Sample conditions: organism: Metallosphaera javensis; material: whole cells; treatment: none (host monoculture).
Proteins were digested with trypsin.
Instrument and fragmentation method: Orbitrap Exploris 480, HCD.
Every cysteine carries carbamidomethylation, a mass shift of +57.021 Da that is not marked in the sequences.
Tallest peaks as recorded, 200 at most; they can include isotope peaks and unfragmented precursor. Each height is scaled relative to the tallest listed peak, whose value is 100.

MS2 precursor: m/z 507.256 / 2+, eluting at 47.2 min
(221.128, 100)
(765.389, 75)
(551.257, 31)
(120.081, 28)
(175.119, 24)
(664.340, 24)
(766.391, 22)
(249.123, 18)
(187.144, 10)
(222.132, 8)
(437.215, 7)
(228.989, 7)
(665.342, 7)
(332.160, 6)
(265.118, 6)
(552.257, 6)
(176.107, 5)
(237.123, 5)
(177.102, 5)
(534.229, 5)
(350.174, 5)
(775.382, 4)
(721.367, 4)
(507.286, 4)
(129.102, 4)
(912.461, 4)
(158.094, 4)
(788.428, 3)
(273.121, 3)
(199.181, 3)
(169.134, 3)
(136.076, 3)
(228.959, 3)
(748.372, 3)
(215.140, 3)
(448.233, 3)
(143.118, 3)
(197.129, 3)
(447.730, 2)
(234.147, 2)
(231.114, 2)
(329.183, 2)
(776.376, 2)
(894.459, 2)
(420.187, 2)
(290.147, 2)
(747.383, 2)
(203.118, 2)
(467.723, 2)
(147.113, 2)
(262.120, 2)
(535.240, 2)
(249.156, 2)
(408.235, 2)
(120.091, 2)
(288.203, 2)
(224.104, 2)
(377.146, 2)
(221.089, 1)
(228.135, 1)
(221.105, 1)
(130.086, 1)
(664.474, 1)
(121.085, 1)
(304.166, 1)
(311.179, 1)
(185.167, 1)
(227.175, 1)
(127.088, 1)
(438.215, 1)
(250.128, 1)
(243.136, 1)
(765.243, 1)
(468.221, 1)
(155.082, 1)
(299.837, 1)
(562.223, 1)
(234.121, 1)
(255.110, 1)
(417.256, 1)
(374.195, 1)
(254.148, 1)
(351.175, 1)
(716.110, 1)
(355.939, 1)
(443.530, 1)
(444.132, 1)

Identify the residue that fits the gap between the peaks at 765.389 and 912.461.
The gap comes to 147.072. The residue that fits is phenylalanine (F), residue mass 147.068.

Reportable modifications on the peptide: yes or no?
None.

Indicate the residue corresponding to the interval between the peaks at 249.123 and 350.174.
Peak-to-peak difference 101.051; matches threonine (T), residue mass 101.048.

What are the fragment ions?
175.119	y1 +R
290.147	y2 +D
437.215	y3 +F
551.257	y4 +N
664.340	y5 +I
765.389	y6 +T
912.461	y7 +F
249.123	b2 +TF
350.174	b3 +T
158.094	y1-NH3
273.121	y2-NH3
420.187	y3-NH3
534.229	y4-NH3
747.383	y6-H2O
374.195	y6-H2O²⁺
447.730	y7-H2O²⁺
231.114	b2-H2O
332.160	b3-H2O
221.128	a2
187.144	internal-TI-CO
197.129	internal-TI-H2O
215.140	internal-TI
228.135	internal-IN
262.120	internal-NF
329.183	internal-TIN
377.146	internal-NFD
120.081	imm(F)
121.085	imm(F) 13C
222.132	a2 13C
250.128	b2 13C
351.175	b3 13C
438.215	y3 13C
448.233	y7-H2O²⁺ 13C
552.257	y4 13C
665.342	y5 13C
766.391	y6 13C

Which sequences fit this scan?
TFTINFDR (99%)